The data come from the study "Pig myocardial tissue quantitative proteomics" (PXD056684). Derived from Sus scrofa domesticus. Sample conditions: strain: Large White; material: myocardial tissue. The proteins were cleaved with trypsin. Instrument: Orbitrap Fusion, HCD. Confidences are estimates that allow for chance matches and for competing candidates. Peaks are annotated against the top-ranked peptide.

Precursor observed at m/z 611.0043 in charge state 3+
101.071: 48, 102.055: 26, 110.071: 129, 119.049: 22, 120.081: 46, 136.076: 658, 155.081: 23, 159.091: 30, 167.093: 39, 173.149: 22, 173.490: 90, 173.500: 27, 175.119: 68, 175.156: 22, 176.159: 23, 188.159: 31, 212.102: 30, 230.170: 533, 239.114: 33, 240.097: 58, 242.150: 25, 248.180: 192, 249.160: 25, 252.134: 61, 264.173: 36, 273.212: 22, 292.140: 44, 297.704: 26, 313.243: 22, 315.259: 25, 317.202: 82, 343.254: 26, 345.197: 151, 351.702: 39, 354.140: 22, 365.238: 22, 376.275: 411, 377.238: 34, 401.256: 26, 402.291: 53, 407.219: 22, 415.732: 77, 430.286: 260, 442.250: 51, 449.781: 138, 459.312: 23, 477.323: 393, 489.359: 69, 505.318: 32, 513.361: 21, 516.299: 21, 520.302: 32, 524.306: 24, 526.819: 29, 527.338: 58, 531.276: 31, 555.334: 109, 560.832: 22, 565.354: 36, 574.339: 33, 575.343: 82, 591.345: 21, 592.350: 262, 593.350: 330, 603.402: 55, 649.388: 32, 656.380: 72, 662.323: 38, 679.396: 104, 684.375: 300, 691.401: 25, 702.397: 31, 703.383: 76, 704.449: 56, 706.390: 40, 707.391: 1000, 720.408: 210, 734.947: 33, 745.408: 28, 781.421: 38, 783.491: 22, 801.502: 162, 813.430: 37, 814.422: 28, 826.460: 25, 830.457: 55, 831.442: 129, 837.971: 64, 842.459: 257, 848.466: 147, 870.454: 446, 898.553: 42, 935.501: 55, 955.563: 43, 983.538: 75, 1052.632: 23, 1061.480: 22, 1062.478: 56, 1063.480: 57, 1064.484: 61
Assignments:
376.275  y1 +K(+229.16)
477.323  y2 +T
592.350  y3 +D
720.408  y4 +Q
848.466  y5 +Q
317.202  b1 +(+229.16)-S
430.286  b2 +L
593.350  b3 +Y
707.391  b4 +N
870.454  b5 +Y
983.538  b6 +I
459.312  y2-H2O
574.339  y3-H2O
702.397  y4-H2O
703.383  y4-NH3
351.702  y4-H2O²⁺
830.457  y5-H2O
831.442  y5-NH3
415.732  y5-H2O²⁺
575.343  b3-H2O
402.291  a2
565.354  a3
679.396  a4
842.459  a5
242.150  int(IQ)
101.071  immonium Q
136.076  immonium Y
230.170  tag ion
Suggested sequence: (+229.16)-SLYNYIQQDTK(+229.16) - 99%
Mods: a TMT 6/10/11-plex tag on the N-terminus and a TMT 6/10/11-plex tag on K11
Molecular formula: C77[13C]8H133N17[15N]2O25
Calculated mass: 1829.9929 Da
Precursor mass error: -1.0 ppm
Explained intensity: 62%
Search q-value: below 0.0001
Protein: Annexin A2 (ANXA2, P19620)
Residues: 314-324
Protein's organism: Sus scrofa
Order taken from the database: none
Probably mixed in: (+229.16)-DPIEPPGPPTNLK(+229.16)/3 at m/z 611.69, with b2 442.250, y2 489.359, b3 555.334, y3 603.402, b4 684.375, y4 704.449, y5 801.502, y6 898.553, b7 935.501, y8 1052.632